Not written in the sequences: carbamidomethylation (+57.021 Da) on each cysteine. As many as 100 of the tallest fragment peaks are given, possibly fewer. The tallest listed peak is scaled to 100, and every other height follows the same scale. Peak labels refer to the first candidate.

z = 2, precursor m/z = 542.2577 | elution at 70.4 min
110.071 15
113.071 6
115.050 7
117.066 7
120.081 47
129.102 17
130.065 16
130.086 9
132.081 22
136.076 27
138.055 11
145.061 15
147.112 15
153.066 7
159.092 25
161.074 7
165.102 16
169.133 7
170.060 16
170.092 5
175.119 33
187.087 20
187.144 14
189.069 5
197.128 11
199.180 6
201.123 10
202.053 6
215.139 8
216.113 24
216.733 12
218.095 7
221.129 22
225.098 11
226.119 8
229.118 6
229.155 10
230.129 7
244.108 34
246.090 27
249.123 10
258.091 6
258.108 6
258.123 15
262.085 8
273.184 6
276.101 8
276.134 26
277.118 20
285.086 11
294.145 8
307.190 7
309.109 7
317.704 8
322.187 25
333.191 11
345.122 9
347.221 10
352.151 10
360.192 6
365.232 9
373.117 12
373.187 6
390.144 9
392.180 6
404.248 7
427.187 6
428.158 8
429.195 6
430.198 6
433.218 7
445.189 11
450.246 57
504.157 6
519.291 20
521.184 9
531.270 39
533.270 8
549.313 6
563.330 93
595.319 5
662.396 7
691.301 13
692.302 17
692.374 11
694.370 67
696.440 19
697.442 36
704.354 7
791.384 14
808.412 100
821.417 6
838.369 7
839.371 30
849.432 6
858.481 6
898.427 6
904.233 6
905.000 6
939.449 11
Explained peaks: 175.119 y1; 322.187 y2; 450.246 y3; 563.330 y4; 694.370 y5; 808.412 y6; 939.449 y7; 145.061 b2; 276.101 b3; 390.144 b4; 521.184 b5; 433.218 y3-NH3; 791.384 y6-NH3; 258.091 b3-H2O; 373.117 b4-NH3; 504.157 b5-NH3; 117.066 a2; 373.187 internal-MIQ; 120.081 imm F
Interpretation: SGMNMIQFR, high
PTMs: none; Molecular formula: C45H74N14O13S2; Precursor mass error: +0.7 ppm; Organism: Phaffia rhodozyma; Observed mass: 1082.501 Da

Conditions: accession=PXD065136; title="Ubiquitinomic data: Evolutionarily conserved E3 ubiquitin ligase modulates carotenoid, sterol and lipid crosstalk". The analysed material came from Phaffia rhodozyma. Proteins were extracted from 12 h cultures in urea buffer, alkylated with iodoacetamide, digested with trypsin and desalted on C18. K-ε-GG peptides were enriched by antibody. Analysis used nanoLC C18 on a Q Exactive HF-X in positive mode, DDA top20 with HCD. Experimental condition: strain: CBS 6938; genotype: wild type; material: cells; time: 12 h culture; extract: K-ε-GG ubiquitin remnant peptide enrichment. The peptides come from proteins digested with trypsin. Run on Q Exactive HF-X, fragmented with HCD.